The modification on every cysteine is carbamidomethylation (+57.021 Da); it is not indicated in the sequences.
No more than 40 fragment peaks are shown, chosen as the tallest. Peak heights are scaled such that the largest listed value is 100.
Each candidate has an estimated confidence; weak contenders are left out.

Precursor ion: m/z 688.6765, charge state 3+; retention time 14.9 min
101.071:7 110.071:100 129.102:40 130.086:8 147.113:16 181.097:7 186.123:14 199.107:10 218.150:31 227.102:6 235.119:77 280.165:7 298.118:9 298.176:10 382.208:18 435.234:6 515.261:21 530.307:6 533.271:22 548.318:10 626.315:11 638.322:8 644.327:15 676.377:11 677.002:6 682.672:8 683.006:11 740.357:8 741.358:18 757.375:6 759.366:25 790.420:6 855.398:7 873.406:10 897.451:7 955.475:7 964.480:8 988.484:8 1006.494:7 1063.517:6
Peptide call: HPTVLQNTDGKNPEPW(diox)AK
Certainty: 90%
Modifications: dioxidation on W16; Formula: C90H138N26O30; Calculated mass: 2063.0072 Da; Error: +0.2 ppm; Explained intensity: 88%; Bonds covered: 12 of 17; Protein match: Inhibitor of carbonic anhydrase (Inhca, Q9DBD0); Species: Mus musculus; Measured neutral mass: 2063.008 Da; Residues the ladder does not order: H1-P2, T3-V4, T8-D9, P13-E14, P15-W16
Fragment ions:
* 101.071 = imm Q
* 110.071 = imm H
* 129.102 = y1-H2O
* 130.086 = y1-NH3
* 147.113 = y1
* 181.097 = PT-H2O internal
* 186.123 = GK internal
* 199.107 = PT internal
* 218.150 = y2
* 227.102 = PE internal
* 235.119 = b2
* 280.165 = PTV-H2O internal
* 298.176 = PTV internal
* 435.234 = b4
* 515.261 = y4-H2O
* 530.307 = b5-H2O
* 533.271 = y4
* 548.318 = b5
* 644.327 = b12-H2O^2+
* 676.377 = b6
* 682.672 = prec-H2O^3+
* 683.006 = prec-NH3^3+
* 741.358 = y6-H2O
* 757.375 = b14-H2O^2+
* 759.366 = y6
* 790.420 = b7
* 855.398 = y7-H2O
* 873.406 = y7
* 955.475 = y17-NH3^2+
* 988.484 = b9-H2O
* 1006.494 = b9
* 1063.517 = b10

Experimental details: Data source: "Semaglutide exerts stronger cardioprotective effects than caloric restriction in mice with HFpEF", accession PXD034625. Sampled organism(s): Mus musculus. The proteins were cleaved with trypsin. Fragmentation technique: HCD.